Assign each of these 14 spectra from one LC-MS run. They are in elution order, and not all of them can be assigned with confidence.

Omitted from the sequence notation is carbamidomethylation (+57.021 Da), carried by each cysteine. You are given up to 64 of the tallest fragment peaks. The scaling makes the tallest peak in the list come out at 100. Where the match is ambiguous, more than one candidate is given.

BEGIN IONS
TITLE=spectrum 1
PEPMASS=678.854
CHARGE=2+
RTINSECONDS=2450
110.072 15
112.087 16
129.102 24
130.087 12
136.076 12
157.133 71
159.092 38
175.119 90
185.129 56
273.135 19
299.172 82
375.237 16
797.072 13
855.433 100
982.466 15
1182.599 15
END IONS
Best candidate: ALNWPDRELSR
Estimated confidence: 0.90
Other contenders: n/a
Modifications: none; Elemental formula: C59H93N19O18; Theoretical neutral mass: 1355.6946 Da; Explained intensity: 84%
Fragment assignments:
112.087 → imm(R-NH3)
157.133 → a2
159.092 → imm(W)
175.119 → y1
185.129 → b2
299.172 → b3
375.237 → y3
855.433 → y7-NH3
982.466 → b8
1182.599 → b10

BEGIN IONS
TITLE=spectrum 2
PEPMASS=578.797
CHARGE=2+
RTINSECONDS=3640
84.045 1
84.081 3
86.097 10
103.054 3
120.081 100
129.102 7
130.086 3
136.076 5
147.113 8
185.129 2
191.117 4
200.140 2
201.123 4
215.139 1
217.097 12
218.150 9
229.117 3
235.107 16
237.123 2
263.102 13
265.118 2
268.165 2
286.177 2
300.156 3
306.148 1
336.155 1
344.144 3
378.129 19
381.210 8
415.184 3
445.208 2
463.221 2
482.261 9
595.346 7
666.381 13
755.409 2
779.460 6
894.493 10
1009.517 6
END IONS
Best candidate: FDDLALTYAK
Estimated confidence: 0.99
Other contenders: n/a
Modifications: none; Elemental formula: C54H81N11O17; Theoretical neutral mass: 1155.5812 Da; Explained intensity: 91%
Fragment assignments:
84.081 → imm(K-NH3)
86.097 → imm(L/I)
120.081 → imm(F)
129.102 → y1-H2O
130.086 → y1-NH3
136.076 → imm(Y)
147.113 → y1
185.129 → int. LA
200.140 → y2-H2O
201.123 → y2-NH3
215.139 → int. LT
218.150 → y2
229.117 → int. DL
235.107 → a2
237.123 → int. TY-CO
263.102 → b2
265.118 → int. TY
268.165 → int. ALT-H2O
286.177 → int. ALT
300.156 → int. DLA
336.155 → int. TYA
344.144 → int. DDL
378.129 → b3
381.210 → y3
415.184 → int. DDLA
482.261 → y4
595.346 → y5
666.381 → y6
779.460 → y7
894.493 → y8
1009.517 → y9

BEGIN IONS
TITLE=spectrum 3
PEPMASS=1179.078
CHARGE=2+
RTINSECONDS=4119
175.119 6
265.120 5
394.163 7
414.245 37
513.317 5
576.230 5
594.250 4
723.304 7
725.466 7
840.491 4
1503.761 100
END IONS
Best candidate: TYEAEFLPGGAHEDDVIVPAAR
Estimated confidence: 0.90
Other contenders: n/a
Modifications: none; Elemental formula: C105H157N27O35; Theoretical neutral mass: 2356.1335 Da; Explained intensity: 100%
Fragment assignments:
175.119 → y1
265.120 → b2
394.163 → b3
414.245 → y4
513.317 → y5
576.230 → b5-H2O
594.250 → b5
723.304 → b6-H2O
725.466 → y7
840.491 → y8
1503.761 → y15

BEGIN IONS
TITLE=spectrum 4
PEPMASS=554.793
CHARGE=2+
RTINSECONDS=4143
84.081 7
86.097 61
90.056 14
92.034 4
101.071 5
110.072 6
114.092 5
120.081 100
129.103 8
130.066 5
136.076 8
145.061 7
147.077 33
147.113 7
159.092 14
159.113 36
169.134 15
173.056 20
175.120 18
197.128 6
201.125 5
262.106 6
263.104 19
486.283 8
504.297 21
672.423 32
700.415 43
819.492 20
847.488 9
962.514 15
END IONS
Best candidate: RFLSPVFDGA
Estimated confidence: 0.99
Other contenders: n/a
Modifications: none; Elemental formula: C52H77N13O14; Theoretical neutral mass: 1107.5713 Da; Explained intensity: 78%
Fragment assignments:
86.097 → imm(L/I)
90.056 → y1
120.081 → imm(F)
145.061 → int. DG-CO
147.077 → y2
169.134 → int. PV-CO
173.056 → int. DG
197.128 → int. PV
201.125 → int. LS
262.106 → y3
263.104 → int. FD
486.283 → b4-H2O
504.297 → b4
672.423 → a6
700.415 → b6
819.492 → a7
847.488 → b7
962.514 → b8

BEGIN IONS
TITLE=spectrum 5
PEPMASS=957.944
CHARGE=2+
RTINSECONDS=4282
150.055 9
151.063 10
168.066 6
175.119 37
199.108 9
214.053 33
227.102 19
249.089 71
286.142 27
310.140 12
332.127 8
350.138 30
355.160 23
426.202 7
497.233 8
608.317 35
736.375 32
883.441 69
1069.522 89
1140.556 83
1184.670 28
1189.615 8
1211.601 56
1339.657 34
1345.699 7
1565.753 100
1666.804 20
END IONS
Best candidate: TM(+15.99)TPEQAAWFQGTFQR
Estimated confidence: 0.99
Other contenders: n/a
Modifications: oxidation on M2; Elemental formula: C85H123N23O26S; Theoretical neutral mass: 1913.8730 Da; Explained intensity: 87%
Fragment assignments:
175.119 → y1
199.108 → int. TP
227.102 → int. PE
249.089 → b2
286.142 → b3-CH4SO
332.127 → b3-H2O
350.138 → b3
355.160 → int. PEQ
426.202 → int. PEQA
497.233 → int. PEQAA
608.317 → y5
736.375 → y6
883.441 → y7
1069.522 → y8
1140.556 → y9
1211.601 → y10
1339.657 → y11
1565.753 → y13
1666.804 → y14

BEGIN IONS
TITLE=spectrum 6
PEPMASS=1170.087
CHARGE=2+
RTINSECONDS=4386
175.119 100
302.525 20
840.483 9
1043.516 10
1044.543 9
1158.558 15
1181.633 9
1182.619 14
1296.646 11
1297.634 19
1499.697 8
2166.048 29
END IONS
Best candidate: TLEVGALRPEDDVFHELQDR
Estimated confidence: 0.60
Other contenders: n/a
Fragment assignments:
175.119 → y1
840.483 → b8
1043.516 → y8
1158.558 → y9
1181.633 → b11
1296.646 → b12
1499.697 → y12

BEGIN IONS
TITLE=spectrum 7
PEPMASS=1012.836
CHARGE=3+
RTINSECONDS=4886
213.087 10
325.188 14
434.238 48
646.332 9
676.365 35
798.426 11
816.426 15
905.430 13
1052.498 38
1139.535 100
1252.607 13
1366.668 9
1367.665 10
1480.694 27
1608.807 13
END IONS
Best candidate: EKM(+15.99)VAAGLPDFGPVQNNISFNDEIGTTR
Estimated confidence: 0.90
Other contenders: n/a
Modifications: oxidation on M3; Elemental formula: C131H206N36O45S; Theoretical neutral mass: 3035.4659 Da; Explained intensity: 96%
Fragment assignments:
213.087 → int. PD
325.188 → int. PVQ
434.238 → y4
646.332 → b6
676.365 → y6
798.426 → b8-H2O
816.426 → b8
905.430 → y8
1052.498 → y9
1139.535 → y10
1252.607 → y11
1366.668 → y12
1367.665 → y12 M+1
1480.694 → y13

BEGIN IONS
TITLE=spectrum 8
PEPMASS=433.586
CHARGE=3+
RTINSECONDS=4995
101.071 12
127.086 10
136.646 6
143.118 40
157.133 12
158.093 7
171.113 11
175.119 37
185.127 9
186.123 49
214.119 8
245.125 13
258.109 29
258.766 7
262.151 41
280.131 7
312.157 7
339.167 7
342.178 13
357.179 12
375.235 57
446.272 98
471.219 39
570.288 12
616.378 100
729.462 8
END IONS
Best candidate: NVQEVIGLALSR
Estimated confidence: 0.99
Other contenders: n/a
Modifications: none; Elemental formula: C56H99N17O18; Theoretical neutral mass: 1297.7354 Da; Explained intensity: 95%
Fragment assignments:
101.071 → imm(Q)
143.118 → int. IG-CO
157.133 → int. LA-CO
158.093 → y1-NH3
171.113 → int. IG
175.119 → y1
185.127 → int. LA
186.123 → a2
214.119 → b2
245.125 → y2-NH3
258.109 → int. QE
262.151 → y2
339.167 → int. VQE-H2O
342.178 → b3
357.179 → int. VQE
375.235 → y3
446.272 → y4
471.219 → b4
570.288 → b5
616.378 → y6
729.462 → y7

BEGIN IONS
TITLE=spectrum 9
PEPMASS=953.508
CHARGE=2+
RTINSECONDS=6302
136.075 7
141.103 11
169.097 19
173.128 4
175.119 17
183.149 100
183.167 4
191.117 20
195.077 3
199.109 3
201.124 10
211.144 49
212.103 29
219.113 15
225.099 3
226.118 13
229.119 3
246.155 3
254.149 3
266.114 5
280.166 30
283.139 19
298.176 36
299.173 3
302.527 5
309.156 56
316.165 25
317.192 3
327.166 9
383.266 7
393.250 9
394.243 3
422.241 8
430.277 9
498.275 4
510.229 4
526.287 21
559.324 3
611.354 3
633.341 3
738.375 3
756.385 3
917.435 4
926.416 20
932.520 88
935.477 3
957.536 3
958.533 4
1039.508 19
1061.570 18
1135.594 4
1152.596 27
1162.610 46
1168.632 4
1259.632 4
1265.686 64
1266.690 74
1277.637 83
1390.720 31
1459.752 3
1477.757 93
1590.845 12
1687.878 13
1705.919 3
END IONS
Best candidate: AFPISIDTEPYLELAAR
Estimated confidence: 0.90
Other contenders: n/a
Modifications: none; Elemental formula: C88H136N20O27; Theoretical neutral mass: 1904.9884 Da; Explained intensity: 62%
Fragment assignments:
136.075 → imm(Y)
173.128 → int. IS-CO
175.119 → y1
183.149 → int. PI-CO
191.117 → a2
201.124 → int. IS
211.144 → int. PI
219.113 → b2
229.119 → int. ID
246.155 → y2
280.166 → int. PIS-H2O
298.176 → int. PIS
316.165 → b3
317.192 → y3
430.277 → y4
498.275 → b5-H2O
526.287 → int. PISID
559.324 → y5
611.354 → b6-H2O
932.520 → y8
1061.570 → y9
1162.610 → y10
1259.632 → y11-H2O
1277.637 → y11
1390.720 → y12
1459.752 → y13-H2O
1477.757 → y13
1590.845 → y14
1687.878 → y15
Looks chimeric with: HSVADSTLDILPAGTIPPNPAELLTSAR [z=3] - b2 225.099, b5 510.229, b9 926.416, y9 957.536, b10 1039.508, b11 1152.596, y11 1168.632, y12 1265.686

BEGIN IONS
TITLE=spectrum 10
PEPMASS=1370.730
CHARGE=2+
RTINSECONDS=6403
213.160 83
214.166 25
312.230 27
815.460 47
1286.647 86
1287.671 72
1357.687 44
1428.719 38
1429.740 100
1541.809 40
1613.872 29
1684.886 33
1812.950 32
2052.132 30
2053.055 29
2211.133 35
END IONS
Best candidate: VIVFATGPAAEAAIAAGADEVGGAELIEK
Estimated confidence: 0.45
Other contenders: VIVFATGPAAEAAIAAGADEVGGAELIQK as its M+1 isotope, 0.15
More than one peptide fits the precursor and some of the fragments.
Fragment assignments, assuming the first:
213.160 → b2
312.230 → b3
1429.740 → y15
1684.886 → y18
2053.055 → y22
2211.133 → y24

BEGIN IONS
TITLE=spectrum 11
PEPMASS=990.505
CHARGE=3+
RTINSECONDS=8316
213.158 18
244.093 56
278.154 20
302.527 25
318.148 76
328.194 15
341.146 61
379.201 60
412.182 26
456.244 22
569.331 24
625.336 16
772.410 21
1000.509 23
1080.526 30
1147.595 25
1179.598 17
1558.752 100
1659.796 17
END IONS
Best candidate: LVDQLGADQASVLTPDQAFEVFFVTMK
Estimated confidence: 0.90
Other contenders: n/a
Modifications: none; Elemental formula: C135H209N31O42S; Theoretical neutral mass: 2968.4892 Da; Explained intensity: 82%
Fragment assignments:
213.158 → b2
244.093 → int. DQ
278.154 → y2
341.146 → int. PDQ
379.201 → y3
412.182 → int. PDQA
456.244 → b4
569.331 → b5
625.336 → y5
772.410 → y6
1000.509 → y8
1080.526 → b11-H2O
1147.595 → y9
1179.598 → b12-H2O
1558.752 → y13
1659.796 → y14

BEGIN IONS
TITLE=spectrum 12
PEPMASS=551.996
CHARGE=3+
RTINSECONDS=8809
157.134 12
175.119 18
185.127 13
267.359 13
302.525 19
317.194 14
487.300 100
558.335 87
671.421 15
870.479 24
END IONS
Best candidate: LAALCVLELLAGLAAR
Estimated confidence: 0.90
Other contenders: n/a
Modifications: only the fixed ones; Elemental formula: C74H132N20O20S; Theoretical neutral mass: 1652.9647 Da; Explained intensity: 90%
Fragment assignments:
157.134 → a2
175.119 → y1
185.127 → b2
317.194 → y3
487.300 → y5
558.335 → y6
671.421 → y7
870.479 → b8

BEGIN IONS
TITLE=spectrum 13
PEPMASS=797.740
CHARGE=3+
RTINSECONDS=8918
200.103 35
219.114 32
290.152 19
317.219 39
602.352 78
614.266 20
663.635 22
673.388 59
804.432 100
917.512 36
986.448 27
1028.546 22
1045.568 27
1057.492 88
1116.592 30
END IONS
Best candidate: APDASGNPYLAFAAQLMAGLDGIK
Estimated confidence: 0.65
Other contenders: APDASGNPYLAFAAQLMAGIDGIK, 0.25
Mass alone cannot separate the I and L versions.
Fragment assignments, assuming the first:
200.103 → int. AQ
219.114 → int. AF
290.152 → int. AFA
317.219 → y3
602.352 → y6
673.388 → y7
804.432 → y8
917.512 → y9
986.448 → b10
1028.546 → y10-NH3
1045.568 → y10
1057.492 → b11
1116.592 → y11

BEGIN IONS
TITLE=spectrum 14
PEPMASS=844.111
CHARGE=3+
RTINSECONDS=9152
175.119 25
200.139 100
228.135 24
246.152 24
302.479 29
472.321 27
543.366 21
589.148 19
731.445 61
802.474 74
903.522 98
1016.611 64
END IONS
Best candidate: NIDDGLAWVTAADTAITASTALLAR
Estimated confidence: 0.90
Other contenders: n/a
Modifications: none; Elemental formula: C110H180N30O38; Theoretical neutral mass: 2529.3075 Da; Explained intensity: 92%
Fragment assignments:
175.119 → y1
200.139 → a2
228.135 → b2
246.152 → y2
472.321 → y4
543.366 → y5
731.445 → y7
802.474 → y8
903.522 → y9
1016.611 → y10

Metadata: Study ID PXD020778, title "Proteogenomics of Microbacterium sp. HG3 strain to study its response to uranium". Species of origin: Microbacterium sp. Experimental condition: strain: HG3. The digestion used trypsin. Acquisition instrument: Q Exactive HF.